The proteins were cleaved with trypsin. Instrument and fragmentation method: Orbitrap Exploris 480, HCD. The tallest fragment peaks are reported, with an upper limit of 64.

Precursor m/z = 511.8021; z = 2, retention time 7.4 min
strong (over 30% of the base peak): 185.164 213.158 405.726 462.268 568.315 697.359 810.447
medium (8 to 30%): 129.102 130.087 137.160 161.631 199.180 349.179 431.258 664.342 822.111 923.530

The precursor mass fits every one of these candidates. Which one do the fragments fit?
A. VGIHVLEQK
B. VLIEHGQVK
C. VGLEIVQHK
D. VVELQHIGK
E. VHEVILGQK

B, VLIEHGQVK.

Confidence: near certain
Annotated peaks: y7 (810.447); a2 (185.164); y7^2 (405.726); b2 (213.158); y6 (697.359); y8^2 (462.268); y5 (568.315); y8 (923.530); y1-H2O (129.102); y6^2 (349.179); y4 (431.258); y1-NH3 (130.087)